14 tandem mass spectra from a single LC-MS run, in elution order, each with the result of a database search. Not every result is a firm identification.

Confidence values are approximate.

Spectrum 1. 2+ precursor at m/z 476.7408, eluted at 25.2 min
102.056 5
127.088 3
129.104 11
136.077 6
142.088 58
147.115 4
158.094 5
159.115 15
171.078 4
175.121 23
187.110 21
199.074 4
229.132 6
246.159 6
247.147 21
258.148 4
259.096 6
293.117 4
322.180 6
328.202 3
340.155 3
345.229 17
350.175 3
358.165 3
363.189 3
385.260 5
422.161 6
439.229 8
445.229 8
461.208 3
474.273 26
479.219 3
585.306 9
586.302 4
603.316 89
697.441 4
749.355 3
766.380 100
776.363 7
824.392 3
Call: K(cm)YEEVAR
Conf.: 75%
Other contenders: nothing close
Precursor neutral mass: 951.467 Da
Marked peaks:
766.380,y6
603.316,y5
474.273,y4
175.121,y1
345.229,y3
159.115,a1
585.306,y5-H2O
229.132,y2-NH3
422.161,int. YEE
246.159,y2
322.180,a2
259.096,int. EE
136.077,Imm-Y
158.094,y1-NH3
102.056,Imm-E
293.117,int. YE
328.202,y3-NH3
461.208,b3-H2O
358.165,int. EEV
350.175,b2
479.219,b3
340.155,int. EEV-H2O
749.355,y6-NH3

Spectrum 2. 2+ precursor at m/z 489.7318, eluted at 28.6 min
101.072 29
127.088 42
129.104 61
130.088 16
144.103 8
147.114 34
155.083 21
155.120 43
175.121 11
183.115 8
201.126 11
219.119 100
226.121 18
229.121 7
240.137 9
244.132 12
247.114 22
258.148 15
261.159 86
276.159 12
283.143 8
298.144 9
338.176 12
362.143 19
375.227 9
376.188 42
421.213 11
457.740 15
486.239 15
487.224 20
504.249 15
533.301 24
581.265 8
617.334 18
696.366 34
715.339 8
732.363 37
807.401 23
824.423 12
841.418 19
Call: M(ox)VDLQN(deam)NK
Conf.: 95%
Other contenders: nothing close
Mods: oxidation on M1 and deamidation on N6
Precursor mass error: +0.3 ppm
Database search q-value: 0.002
Precursor neutral mass: 977.449 Da
Marked peaks:
219.119,a2
261.159,y2
129.104,y1-H2O
376.188,y3
732.363,y6
147.114,y1
101.072,Imm-Q
247.114,b2
487.224,y4-NH3
362.143,b3
617.334,y5
130.088,y1-NH3
504.249,y4
486.239,y4-H2O
457.740,parent-CH4SO++
244.132,y2-NH3
201.126,int. DL-CO
298.144,b3-CH4SO
715.339,y6-NH3
183.115,b2-CH4SO
229.121,int. DL

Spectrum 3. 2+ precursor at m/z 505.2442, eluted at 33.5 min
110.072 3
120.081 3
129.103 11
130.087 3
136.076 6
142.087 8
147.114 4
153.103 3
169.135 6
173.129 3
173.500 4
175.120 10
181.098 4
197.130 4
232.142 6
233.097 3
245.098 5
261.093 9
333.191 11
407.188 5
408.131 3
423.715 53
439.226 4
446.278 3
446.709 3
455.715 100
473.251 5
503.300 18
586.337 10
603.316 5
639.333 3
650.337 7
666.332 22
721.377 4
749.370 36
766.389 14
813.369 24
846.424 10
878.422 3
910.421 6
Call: VPM(diox)M(ox)GITGR
Conf.: 90%
Other contenders: nothing close
Mods: dioxidation on M3 and oxidation on M4
Precursor mass error: +0.6 ppm
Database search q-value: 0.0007
Precursor neutral mass: 1008.474 Da
Marked peaks:
455.715,y8++
423.715,y8-CH4SO++
749.370,y7-CH4SO
813.369,y7
503.300,y5
333.191,y3
846.424,y8-CH4SO
586.337,y6-CH4SO
175.120,y1
261.093,int. PM(diox)
650.337,y6
232.142,y2
910.421,y8
169.135,a2
407.188,y7++
473.251,parent-CH4SO++
197.130,b2
446.278,y4
233.097,int. PM(diox)-CO
408.131,int. PM(diox)M(ox)
446.709,y8-H2O++

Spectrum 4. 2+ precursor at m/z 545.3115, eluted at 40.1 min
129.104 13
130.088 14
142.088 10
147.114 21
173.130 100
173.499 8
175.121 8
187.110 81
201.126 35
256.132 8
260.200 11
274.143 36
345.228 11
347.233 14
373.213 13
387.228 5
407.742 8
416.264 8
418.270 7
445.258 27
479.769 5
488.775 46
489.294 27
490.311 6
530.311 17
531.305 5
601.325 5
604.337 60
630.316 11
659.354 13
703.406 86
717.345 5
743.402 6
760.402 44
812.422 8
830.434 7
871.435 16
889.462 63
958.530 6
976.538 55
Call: ISK(cm)VDAASLK
Conf.: 75%
Other contenders: nothing close
Precursor neutral mass: 1088.608 Da
Marked peaks:
173.130,a2
703.406,y7
604.337,y6
976.538,y9
488.775,y9++
274.143,int. SK(cm)
201.126,b2
445.258,y8++
147.114,y1
130.088,y1-NH3
347.233,y3
129.104,y1-H2O
373.213,int. SK(cm)V
260.200,y2
256.132,int. SK(cm)-H2O
812.422,b8-H2O
830.434,b8
418.270,y4
743.402,b7
958.530,y9-H2O
479.769,y9-H2O++
601.325,b5
387.228,b3

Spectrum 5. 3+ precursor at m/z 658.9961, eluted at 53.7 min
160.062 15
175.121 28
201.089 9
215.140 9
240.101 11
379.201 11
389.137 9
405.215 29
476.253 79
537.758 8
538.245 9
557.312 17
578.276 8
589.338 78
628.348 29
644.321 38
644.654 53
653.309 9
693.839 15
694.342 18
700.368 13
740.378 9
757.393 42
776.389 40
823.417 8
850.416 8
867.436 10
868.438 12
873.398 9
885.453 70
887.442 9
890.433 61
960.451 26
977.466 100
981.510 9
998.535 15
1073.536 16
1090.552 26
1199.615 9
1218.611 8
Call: no peptide assigned
Precursor neutral mass: 1973.966 Da

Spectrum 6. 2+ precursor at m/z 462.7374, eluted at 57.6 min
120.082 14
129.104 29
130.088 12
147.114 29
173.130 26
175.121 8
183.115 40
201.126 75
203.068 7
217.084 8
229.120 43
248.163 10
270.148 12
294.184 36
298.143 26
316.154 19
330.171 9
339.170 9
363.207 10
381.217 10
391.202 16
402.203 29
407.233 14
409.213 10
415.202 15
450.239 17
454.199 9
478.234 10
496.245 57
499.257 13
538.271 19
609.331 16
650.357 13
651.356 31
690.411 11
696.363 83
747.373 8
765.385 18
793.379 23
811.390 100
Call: IDSLS(fo)SFK
Conf.: 60%
Other contenders: IDSLSS(fo)FK (30%)
The doubt is over which residue is modified.
Precursor neutral mass: 923.460 Da
Marked peaks (top candidate):
811.390,y7
696.363,y6
201.126,a2
496.245,y4
229.120,b2
294.184,y2
147.114,y1
129.104,y1-H2O
298.143,b3-H2O
793.379,y7-H2O
316.154,b3
609.331,y5
120.082,Imm-F
130.088,y1-NH3
478.234,y4-H2O
381.217,y3
363.207,y3-H2O
203.068,int. DS

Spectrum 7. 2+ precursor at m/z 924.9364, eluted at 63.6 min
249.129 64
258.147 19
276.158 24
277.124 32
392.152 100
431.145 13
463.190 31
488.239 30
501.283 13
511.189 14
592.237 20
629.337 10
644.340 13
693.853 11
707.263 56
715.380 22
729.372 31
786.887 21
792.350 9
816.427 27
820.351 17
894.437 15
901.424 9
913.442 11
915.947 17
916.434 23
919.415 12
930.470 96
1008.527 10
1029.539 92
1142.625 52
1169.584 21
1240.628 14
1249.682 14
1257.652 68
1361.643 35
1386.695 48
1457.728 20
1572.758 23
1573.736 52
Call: M(diox)LDAEDIVNTARPDEK
Conf.: 85%
Other contenders: nothing close
Mods: dioxidation on M1
Precursor mass error: +0.6 ppm
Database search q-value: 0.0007
Precursor neutral mass: 1847.858 Da
Marked peaks:
392.152,b3
930.470,y8
1029.539,y9
1257.652,y11
249.129,a2
707.263,b6
1142.625,y10
1573.736,b14
1386.695,y12
1361.643,b12
277.124,b2
729.372,y13++
463.190,b4
488.239,y4
816.427,y7
276.158,y2
916.434,parent-NH3++
1572.758,y14
715.380,y6
786.887,y14++
592.237,b5
1457.728,y13
258.147,y2-H2O
820.351,b7
915.947,parent-H2O++
1240.628,y11-NH3
644.340,y5
431.145,int. DAED
919.415,b8
913.442,y8-NH3
693.853,y12++
629.337,y11++
792.350,a7

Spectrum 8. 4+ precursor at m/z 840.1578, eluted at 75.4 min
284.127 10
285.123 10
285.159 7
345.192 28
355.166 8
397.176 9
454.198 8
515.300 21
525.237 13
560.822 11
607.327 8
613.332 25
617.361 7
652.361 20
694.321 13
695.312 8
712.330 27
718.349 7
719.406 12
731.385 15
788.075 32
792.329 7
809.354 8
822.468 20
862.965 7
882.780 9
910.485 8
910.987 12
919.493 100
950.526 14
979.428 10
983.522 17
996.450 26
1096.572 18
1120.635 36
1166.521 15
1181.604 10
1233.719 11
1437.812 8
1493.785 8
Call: GVQGPSGEP(ox)GNP(ox)GPEGAP(ox)GTEGFIGLQGLHGLP(ox)GR
Conf.: 40%
Other contenders: nothing close
Precursor neutral mass: 3356.602 Da
Marked peaks:
919.493,y18++
1120.635,y11
788.075,y24+++
345.192,y3
712.330,b8
996.450,b11
613.332,y18+++
515.300,y5
652.361,y6
822.468,y8
1096.572,y22++
983.522,y20++
1166.521,b13
731.385,y22+++
950.526,y9
525.237,int. P(ox)GPEGA
694.321,b8-H2O
719.406,y14++
910.987,y18-NH3++
560.822,y11++
1233.719,y12
1181.604,y24++
979.428,b11-NH3
284.127,int. GPE
285.123,int. P(ox)GN
397.176,int. P(ox)GPE
882.780,y27+++
910.485,y18-H2O++
695.312,b8-NH3
1437.812,y14
355.166,int. PEGA
454.198,int. P(ox)GPEG
617.361,y12++
285.159,b3
862.965,y17++

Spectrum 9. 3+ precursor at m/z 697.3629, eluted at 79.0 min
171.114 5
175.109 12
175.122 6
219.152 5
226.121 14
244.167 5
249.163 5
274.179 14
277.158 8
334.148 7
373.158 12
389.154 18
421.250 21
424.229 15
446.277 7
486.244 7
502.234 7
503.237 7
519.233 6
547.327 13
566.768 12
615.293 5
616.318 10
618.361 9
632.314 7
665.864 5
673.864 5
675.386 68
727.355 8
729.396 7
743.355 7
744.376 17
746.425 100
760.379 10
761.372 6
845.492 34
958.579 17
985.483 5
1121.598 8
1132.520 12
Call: VAM(diox)ANIQPQM(ox)LVAGATSIAR
Conf.: 75%
Other contenders: VAM(diox)ANIQP(ox)QMLVAGATSIAR (15%)
The doubt is over which residue is modified.
Precursor neutral mass: 2089.067 Da
Marked peaks (top candidate):
746.425,y8
675.386,y7
845.492,y9
958.579,y10
226.121,int. QP
547.327,y5
1132.520,b10
373.158,int. PQM(ox)
760.379,b7
618.361,y6
743.355,b7-NH3
446.277,y4
729.396,y8-NH3
632.314,b6
486.244,int. PQM(ox)L
334.148,b3
175.122,y1
519.233,b5
665.864,y13++
615.293,b6-NH3
985.483,b9
171.114,b2

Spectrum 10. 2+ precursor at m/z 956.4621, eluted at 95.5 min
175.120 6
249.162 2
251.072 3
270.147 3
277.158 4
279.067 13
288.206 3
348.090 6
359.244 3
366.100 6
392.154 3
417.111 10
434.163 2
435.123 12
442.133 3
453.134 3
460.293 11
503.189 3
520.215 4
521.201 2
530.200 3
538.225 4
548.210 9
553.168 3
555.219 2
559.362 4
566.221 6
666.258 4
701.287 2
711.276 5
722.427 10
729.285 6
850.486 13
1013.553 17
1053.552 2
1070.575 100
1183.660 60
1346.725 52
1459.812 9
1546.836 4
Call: M(diox)DSSLYLGYQYVTALR
Conf.: 85%
Other contenders: nothing close
Mods: dioxidation on M1
Precursor mass error: +0.6 ppm
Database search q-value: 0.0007
Precursor neutral mass: 1910.910 Da
Marked peaks:
1070.575,y9
1183.660,y10
1346.725,y11
1013.553,y8
850.486,y7
279.067,b2
435.123,b4-H2O
460.293,y4
722.427,y6
548.210,b5-H2O
1459.812,y12
348.090,b3-H2O
566.221,b5
175.120,y1
366.100,b3
729.285,b6
711.276,b6-H2O
559.362,y5
1546.836,y13
538.225,a5
277.158,int. LY
359.244,y3
288.206,y2
453.134,b4
251.072,a2
249.162,int. LY-CO
1053.552,y9-NH3
701.287,a6

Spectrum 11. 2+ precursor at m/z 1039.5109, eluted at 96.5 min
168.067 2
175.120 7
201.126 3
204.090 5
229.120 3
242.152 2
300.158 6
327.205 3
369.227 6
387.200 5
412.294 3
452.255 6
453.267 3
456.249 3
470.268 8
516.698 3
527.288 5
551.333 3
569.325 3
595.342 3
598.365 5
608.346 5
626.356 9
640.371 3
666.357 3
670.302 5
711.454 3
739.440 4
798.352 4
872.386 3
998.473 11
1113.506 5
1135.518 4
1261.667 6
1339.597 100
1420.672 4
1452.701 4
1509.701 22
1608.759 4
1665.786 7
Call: EVALGVGIPEDSIFTM(diox)PDR
Conf.: 85%
Other contenders: nothing close
Mods: dioxidation on M16
Precursor mass error: +1.7 ppm
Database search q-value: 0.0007
Precursor neutral mass: 2077.007 Da
Marked peaks:
1339.597,y11
1509.701,y13
998.473,y8
626.356,b7
470.268,b5
1665.786,y15
175.120,y1
300.158,b3
452.255,b5-H2O
608.346,b7-H2O
1113.506,y9
598.365,a7
387.200,y3
670.302,y11++
739.440,b8
1608.759,y14
798.352,y6
201.126,a2
229.120,b2
327.205,int. LGVG
242.152,int. ALG

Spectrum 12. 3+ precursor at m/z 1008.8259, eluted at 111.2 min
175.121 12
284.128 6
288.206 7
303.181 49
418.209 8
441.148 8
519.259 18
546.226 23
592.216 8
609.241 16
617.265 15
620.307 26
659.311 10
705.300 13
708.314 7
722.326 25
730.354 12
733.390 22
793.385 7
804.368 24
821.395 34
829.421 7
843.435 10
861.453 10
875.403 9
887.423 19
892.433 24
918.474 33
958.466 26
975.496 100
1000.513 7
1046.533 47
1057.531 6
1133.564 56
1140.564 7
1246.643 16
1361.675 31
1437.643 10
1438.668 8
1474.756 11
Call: YM(diox)NPAIVAPDAFDIIDLSAGGQLTTDQR
Conf.: 85%
Other contenders: nothing close
Mods: dioxidation on M2
Precursor mass error: +0.4 ppm
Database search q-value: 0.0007
Precursor neutral mass: 3023.456 Da
Marked peaks:
975.496,y9
1133.564,y11
303.181,y2
1046.533,y10
821.395,b7
918.474,y8
1361.675,y13
620.307,y5
958.466,y9-NH3
722.326,b6
892.433,b8
804.368,b7-NH3
546.226,int. PDAFD
733.390,y6
519.259,y4
1246.643,y12
609.241,b5
705.300,b6-NH3
175.121,y1
1474.756,y14
659.311,int. PDAFDI
1437.643,b13
861.453,y7
843.435,y7-H2O
875.403,b8-NH3
418.209,y3
441.148,b3
592.216,b5-NH3
284.128,int. APD

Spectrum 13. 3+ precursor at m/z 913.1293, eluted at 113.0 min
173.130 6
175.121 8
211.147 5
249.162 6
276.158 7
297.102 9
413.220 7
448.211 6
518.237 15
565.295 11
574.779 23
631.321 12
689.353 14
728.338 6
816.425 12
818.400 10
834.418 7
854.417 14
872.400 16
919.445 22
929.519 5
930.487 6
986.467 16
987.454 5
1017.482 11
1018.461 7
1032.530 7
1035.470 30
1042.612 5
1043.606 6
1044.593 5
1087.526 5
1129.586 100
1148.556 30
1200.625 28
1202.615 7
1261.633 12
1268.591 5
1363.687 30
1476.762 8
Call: W(diox)NPVAGASGYLILYAPLTEGLAGDEK
Conf.: 80%
Other contenders: nothing close
Precursor neutral mass: 2736.366 Da
Marked peaks:
1129.586,y11
1035.470,b10
1363.687,y13
1148.556,b11
1200.625,y12
919.445,y9
872.400,b9
689.353,y7
1261.633,b12
565.295,y11++
818.400,y8
1476.762,y14
1032.530,y10
276.158,y2
448.211,y4
728.338,b7
211.147,int. PL

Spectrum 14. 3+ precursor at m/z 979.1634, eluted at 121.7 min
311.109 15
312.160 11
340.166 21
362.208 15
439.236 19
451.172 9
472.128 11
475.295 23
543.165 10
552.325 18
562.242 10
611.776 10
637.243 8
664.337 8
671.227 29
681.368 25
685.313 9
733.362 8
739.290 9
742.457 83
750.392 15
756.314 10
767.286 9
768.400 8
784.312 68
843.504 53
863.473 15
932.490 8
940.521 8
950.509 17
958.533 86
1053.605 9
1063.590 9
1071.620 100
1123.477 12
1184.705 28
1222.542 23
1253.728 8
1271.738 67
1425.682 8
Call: FM(diox)C(cm)AQLPNQVLESISIIDTPGILSGAK
Conf.: 90%
Other contenders: nothing close
Mods: dioxidation on M2 and carboxymethylation on C3
Precursor mass error: -1.2 ppm
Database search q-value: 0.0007
Precursor neutral mass: 2934.468 Da
Marked peaks:
1071.620,y11
958.533,y10
742.457,y8
784.312,b6
1271.738,y13
843.504,y9
671.227,b5
1184.705,y12
681.368,int. PNQVLE
1222.542,b10
475.295,y5
340.166,int. PNQ
439.236,int. PNQV
552.325,int. PNQVL
311.109,b2
362.208,y4
1123.477,b9
472.128,b3
543.165,b4
756.314,a6
767.286,b6-NH3
1053.605,y11-H2O
940.521,y10-H2O
1253.728,y13-H2O

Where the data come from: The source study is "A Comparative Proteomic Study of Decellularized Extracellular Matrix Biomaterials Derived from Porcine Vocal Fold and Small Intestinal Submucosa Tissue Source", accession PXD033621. Taxonomy: Sus scrofa. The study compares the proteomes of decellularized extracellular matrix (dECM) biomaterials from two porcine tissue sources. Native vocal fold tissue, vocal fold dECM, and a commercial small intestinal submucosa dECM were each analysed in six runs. Conditions of this sample: material: small intestinal submucosa; treatment: decellularized (commercial). The proteins were cleaved with trypsin. The instrument used was Orbitrap Fusion.